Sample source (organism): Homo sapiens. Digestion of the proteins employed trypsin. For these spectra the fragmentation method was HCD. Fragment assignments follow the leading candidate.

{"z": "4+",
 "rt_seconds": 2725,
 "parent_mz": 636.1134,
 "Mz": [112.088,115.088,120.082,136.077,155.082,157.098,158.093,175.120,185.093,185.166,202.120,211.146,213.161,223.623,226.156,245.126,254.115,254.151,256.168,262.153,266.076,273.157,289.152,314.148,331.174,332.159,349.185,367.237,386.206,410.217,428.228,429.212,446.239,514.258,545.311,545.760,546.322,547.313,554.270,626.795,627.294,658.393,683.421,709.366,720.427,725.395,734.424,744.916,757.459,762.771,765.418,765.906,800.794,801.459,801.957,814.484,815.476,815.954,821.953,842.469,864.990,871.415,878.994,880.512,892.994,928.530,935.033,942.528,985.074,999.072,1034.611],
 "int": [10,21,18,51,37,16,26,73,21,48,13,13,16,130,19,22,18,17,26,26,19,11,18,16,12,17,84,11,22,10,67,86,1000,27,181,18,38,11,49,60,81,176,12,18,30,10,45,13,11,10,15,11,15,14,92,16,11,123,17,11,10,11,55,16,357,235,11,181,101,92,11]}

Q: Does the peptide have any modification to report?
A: Modifications to report: none.

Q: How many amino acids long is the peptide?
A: It has 24 residues.

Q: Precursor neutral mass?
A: M = (m/z − 1.00728) × 4 = 2540.424 Da.

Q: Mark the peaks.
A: 446.239 -> y4, 892.994 -> b17++, 545.311 -> y5, 942.528 -> b18++, 658.393 -> y6, 223.623 -> y4++, 815.954 -> b15++, 999.072 -> b19++, 429.212 -> y4-NH3, 349.185 -> y3, 175.120 -> y1, 428.228 -> y4-H2O, 136.077 -> imm(Y), 185.166 -> int VL-CO, 734.424 -> b14++, 155.082 -> int PG, 262.153 -> y2, 256.168 -> b3, 158.093 -> y1-NH3, 245.126 -> y2-NH3, 115.088 -> a2, 185.093 -> int PS, 254.151 -> int PGV, 332.159 -> y3-NH3, 157.098 -> int GV, 213.161 -> int VL, 814.484 -> y8, 211.146 -> int LP, 683.421 -> b7, 331.174 -> y3-H2O, 273.157 -> y5++, 757.459 -> y7, 367.237 -> int PGVL, 112.088 -> imm(R-NH3)

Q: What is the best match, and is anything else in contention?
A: AALLTGRLPVRMGMYPGVLVPSSR
Certainty: 99%

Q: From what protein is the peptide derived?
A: Arylsulfatase A (ARSA, P15289), residues 74 to 97.